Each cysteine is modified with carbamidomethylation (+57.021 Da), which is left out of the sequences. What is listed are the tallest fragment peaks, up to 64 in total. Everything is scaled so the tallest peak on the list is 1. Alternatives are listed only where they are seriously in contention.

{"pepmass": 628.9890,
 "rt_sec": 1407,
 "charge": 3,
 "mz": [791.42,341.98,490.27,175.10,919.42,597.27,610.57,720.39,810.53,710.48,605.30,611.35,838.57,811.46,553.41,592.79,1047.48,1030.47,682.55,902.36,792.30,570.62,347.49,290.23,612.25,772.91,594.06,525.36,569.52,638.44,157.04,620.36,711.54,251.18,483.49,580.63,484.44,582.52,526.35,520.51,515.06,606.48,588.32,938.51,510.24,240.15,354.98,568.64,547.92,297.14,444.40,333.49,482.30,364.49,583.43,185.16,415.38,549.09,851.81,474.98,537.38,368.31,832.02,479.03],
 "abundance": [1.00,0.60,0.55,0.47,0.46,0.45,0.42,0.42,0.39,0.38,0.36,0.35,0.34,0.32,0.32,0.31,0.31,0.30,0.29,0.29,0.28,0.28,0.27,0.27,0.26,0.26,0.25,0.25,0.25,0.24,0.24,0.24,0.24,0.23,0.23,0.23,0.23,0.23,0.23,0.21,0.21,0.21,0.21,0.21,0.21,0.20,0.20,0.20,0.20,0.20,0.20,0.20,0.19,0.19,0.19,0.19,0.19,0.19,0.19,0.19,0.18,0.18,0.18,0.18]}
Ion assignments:
175.10  y1+ +R
290.23  y2+ +D
490.27  y4+ +AE
605.30  y5+ +D
720.39  y6+ +D
791.42  y7+ +A
919.42  y8+ +Q
1047.48  y9+ +Q
710.48  b6+
838.57  b7+ +Q
547.92  b9++ +QQ
902.36  y8-NH3+
474.98  b8-H2O++
682.55  a6+
588.32  y10++ or y5-NH3+
792.30  y7+ isotope
Candidates, best first:
#1 RKIQALQQQADDAEDR, 0.99
Calculated monoisotopic mass: 1883.9450 Da
Protein match: Tropomyosin alpha-4 chain (Tpm4, Q6IRU2)
Protein's organism: Mus musculus
Observed mass: 1883.945 Da
Residues whose order the peaks leave open: R1-L6, A13-E14

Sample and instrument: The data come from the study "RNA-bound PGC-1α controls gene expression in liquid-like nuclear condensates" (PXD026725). Sample origin: Mus musculus. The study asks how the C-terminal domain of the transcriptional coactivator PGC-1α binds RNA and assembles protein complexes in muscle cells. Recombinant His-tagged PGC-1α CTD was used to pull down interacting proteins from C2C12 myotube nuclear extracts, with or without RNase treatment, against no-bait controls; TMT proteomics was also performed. Enzyme used for proteolysis: trypsin. Fragment masses are of low resolution, good to about 0.5 m/z.